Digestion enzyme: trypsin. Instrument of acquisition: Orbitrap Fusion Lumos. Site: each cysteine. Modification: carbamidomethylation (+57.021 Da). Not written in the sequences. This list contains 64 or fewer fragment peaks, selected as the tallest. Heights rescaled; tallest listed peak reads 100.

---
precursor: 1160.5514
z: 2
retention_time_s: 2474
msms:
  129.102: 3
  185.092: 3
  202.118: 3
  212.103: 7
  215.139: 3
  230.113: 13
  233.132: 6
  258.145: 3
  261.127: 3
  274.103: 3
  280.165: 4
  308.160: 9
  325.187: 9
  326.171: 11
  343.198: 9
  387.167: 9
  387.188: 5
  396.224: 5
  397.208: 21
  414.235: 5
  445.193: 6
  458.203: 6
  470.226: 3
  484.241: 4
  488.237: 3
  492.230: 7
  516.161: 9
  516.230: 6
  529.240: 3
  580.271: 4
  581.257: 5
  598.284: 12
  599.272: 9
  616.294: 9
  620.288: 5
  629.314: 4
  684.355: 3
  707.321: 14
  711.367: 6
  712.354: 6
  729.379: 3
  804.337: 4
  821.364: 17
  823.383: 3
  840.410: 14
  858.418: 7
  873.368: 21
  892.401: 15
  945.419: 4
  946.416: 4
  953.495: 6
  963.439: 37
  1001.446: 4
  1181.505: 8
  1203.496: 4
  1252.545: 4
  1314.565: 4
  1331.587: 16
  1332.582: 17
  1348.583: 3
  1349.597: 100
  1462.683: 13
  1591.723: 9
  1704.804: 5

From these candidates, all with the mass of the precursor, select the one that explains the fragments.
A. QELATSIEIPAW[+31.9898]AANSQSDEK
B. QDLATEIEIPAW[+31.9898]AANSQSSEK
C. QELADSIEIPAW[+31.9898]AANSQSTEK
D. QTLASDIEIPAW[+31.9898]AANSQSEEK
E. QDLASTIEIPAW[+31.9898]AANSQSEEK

Selected: D, QTLASDIEIPAW[+31.9898]AANSQSEEK. Matched b and y ions: 0 for A, 0 for B, 0 for C, 18 for D and 15 for E.

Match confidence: 90%
Assigned peaks:
ion	m/z
y12	1349.597
y9	963.439
b4-NH3	397.208
y7	821.364
y12-NH3	1332.582
y12-H2O	1331.587
y8	892.401
b8-H2O	840.410
y6	707.321
b2	230.113
y13	1462.683
b6-H2O	598.284
b3-NH3	326.171
b6	616.294
y14	1591.723
b3-H2O	325.187
internal PAW[+31.9898]	387.167
b6-NH3	599.272
b3	343.198
y10	1181.505
b2-H2O	212.103
b8	858.418
y4	492.230
internal PAW[+31.9898]A	458.203
b7-NH3	712.354
internal SDIE	445.193
b7-H2O	711.367
b9-H2O	953.495
b4-H2O	396.224
b4	414.235
y15	1704.804
y5	620.288
y3-H2O	387.188
y9-NH3	946.416
y11	1252.545
y7-NH3	804.337
b5-NH3	484.241
y9-H2O	945.419
internal PAW[+31.9898]AA	529.240
a2	202.118
b7	729.379
internal TL	215.139
y2-H2O	258.145
y1-H2O	129.102
internal ASD	274.103